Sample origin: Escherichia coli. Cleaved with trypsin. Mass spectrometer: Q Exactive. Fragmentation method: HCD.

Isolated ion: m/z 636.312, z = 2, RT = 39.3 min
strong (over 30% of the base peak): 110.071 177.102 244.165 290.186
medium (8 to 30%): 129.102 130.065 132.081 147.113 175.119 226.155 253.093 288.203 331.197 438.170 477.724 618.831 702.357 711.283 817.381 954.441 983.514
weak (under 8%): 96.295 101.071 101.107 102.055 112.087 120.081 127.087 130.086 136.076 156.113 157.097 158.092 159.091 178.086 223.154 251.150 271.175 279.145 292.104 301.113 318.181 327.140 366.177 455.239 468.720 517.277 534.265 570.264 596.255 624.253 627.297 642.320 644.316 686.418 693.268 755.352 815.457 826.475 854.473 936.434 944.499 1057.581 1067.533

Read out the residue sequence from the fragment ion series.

The precursor has m/z 636.312 and charge 2+, which gives a neutral mass of 1270.609 Da.

From a start of water plus a proton (19.018), the y ions read from the C-terminal end:
y1 147.113: +128.095 = K
y2 244.165: +97.052 = P
y3 331.197: +87.032 = S
y4 517.277: +186.080 = W
y6 702.357: +185.080 = maybe A + N, or G + Q; order not shown
y7 817.381: +115.024 = D
y8 954.441: +137.060 = H
y9 1067.533: +113.092 = L/I
Final y -> MH+: 204.08 = F with the terminal +57.02

Reading from the N-terminal end, the b series starts at a proton (1.007):
b? 318.181: +317.174 = an open gap
b? 455.239: +137.058 = H
b? 570.264: +115.025 = D
b? 755.352: +185.088 = maybe A + N, or G + Q; order not shown

Result: [+57.0215]-FLHD[185.088]WSPK, incomplete where a mass is shown. Mass does not tell L from I, so L stands for either.

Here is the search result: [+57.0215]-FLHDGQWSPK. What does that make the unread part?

185.088: GQ, 185.080 by calculation
Whole peptide: calculated 1270.609 Da, measured 1270.609.

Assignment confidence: probable, 90%
Peak labels: 177.102 -> a1 | 290.186 -> a2 | 110.071 -> H immonium | 244.165 -> y2 | 954.441 -> y8 | 477.724 -> y8++ | 129.102 -> y1-H2O | 817.381 -> y7 | 147.113 -> y1 | 253.093 -> int HD | 226.155 -> y2-H2O | 702.357 -> y6 | 331.197 -> y3 | 438.170 -> int HDGQ | 159.091 -> W immonium | 755.352 -> b6 | 251.150 -> int LH | 130.086 -> y1-NH3 | 120.081 -> F immonium | 101.071 -> Q immonium | 1067.533 -> y9 | 517.277 -> y4 | 301.113 -> int DGQ | 455.239 -> b3 | 570.264 -> b4 | 936.434 -> y8-H2O | 534.265 -> y9++ | 318.181 -> b2 | 366.177 -> int LHD | 468.720 -> y8-H2O++ | 223.154 -> int LH-CO | 101.107 -> K immonium